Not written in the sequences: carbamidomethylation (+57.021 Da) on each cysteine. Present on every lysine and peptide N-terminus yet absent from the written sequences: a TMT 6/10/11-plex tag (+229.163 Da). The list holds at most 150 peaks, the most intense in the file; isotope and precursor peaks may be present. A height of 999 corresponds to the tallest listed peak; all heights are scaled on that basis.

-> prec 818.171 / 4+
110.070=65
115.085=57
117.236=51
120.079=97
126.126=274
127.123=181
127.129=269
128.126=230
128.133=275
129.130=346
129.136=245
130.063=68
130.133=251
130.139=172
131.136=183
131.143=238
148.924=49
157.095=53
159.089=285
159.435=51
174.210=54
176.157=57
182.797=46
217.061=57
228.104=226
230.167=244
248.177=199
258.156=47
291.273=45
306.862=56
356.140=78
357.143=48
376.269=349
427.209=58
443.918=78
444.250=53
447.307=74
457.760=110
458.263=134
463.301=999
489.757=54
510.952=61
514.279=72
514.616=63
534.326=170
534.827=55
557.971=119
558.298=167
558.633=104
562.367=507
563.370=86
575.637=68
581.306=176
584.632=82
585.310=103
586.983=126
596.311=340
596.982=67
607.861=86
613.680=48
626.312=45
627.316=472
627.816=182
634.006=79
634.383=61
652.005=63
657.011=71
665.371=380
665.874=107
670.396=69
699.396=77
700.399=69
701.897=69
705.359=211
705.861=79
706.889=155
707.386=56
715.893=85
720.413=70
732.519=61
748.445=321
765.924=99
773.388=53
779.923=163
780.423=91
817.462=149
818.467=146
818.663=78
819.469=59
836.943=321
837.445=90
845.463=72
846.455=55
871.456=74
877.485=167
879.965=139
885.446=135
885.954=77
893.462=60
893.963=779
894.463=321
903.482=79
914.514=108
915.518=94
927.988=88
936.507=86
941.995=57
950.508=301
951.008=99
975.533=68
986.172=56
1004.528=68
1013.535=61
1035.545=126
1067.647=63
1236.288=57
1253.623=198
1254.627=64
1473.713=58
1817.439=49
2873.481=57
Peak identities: 376.269 = y1+ | 463.301 = y2+ | 562.367 = y3+ | 748.445 = y4+ | 877.485 = y5+ | 1067.647 = b5+ | 534.326 = b5++ | 607.861 = b6++ | 665.371 = b7++ | 443.918 = b7+++ | 715.893 = b8++ | 779.923 = b9++ | 836.943 = b10++ | 558.298 = b10+++ | 893.963 = b11++ | 596.311 = b11+++ | 950.508 = b12++ | 634.006 = b12+++ | 706.889 = b8-H2O++ | 885.446 = b11-NH3++ | 941.995 = b12-NH3++ | 1035.545 = b14-H2O++ | 357.143 = QNN internal | 110.070 = Imm-H | 120.079 = Imm-F | 159.089 = Imm-W | 230.167 = tag ion | 126.126 = reporter ion | 127.123 = reporter ion | 127.129 = reporter ion | 128.126 = reporter ion | 128.133 = reporter ion | 129.130 = reporter ion | 129.136 = reporter ion | 130.133 = reporter ion | 130.139 = reporter ion | 131.136 = reporter ion | 131.143 = reporter ion | 444.250 = b7+++ isotope | 534.827 = b5++ isotope | 558.633 = b10+++ isotope | 563.370 = y3+ isotope | 665.874 = b7++ isotope | 707.386 = b8-H2O++ isotope | 780.423 = b9++ isotope | 837.445 = b10++ isotope | 885.954 = b11-NH3++ isotope | 894.463 = b11++ isotope | 951.008 = b12++ isotope
Assignment: IKETHFDTQNNISTM(ox)SAEWVSK
Reliability: 99%
Modifications: oxidation on M15; Chemical formula: C135[13C]12H232N33[15N]3O45S; Theoretical neutral mass: 3268.7007 Da; Intensity explained: 62%; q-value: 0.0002; Protein match: ATP-dependent DNA/RNA helicase DHX36 (Dhx36, Q8VHK9); Protein positions: 565-586; Organism: Mus musculus; Stretches of unproven order: I1-H5, S13-A17

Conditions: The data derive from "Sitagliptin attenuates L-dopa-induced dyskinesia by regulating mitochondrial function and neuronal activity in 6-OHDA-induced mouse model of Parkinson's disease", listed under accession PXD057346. Source species: Mus musculus. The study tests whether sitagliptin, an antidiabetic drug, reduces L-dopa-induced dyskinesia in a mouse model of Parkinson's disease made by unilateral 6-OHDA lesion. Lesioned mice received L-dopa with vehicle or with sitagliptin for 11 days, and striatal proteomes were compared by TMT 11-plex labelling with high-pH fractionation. Recorded for this sample: run type: fraction series; material: striatum; mixed conditions: vehicle + L-dopa and sitagliptin + L-dopa; fraction: fraction 07. Proteins were digested with trypsin. Peptides were fragmented with HCD and the spectra were recorded on Orbitrap Exploris 240.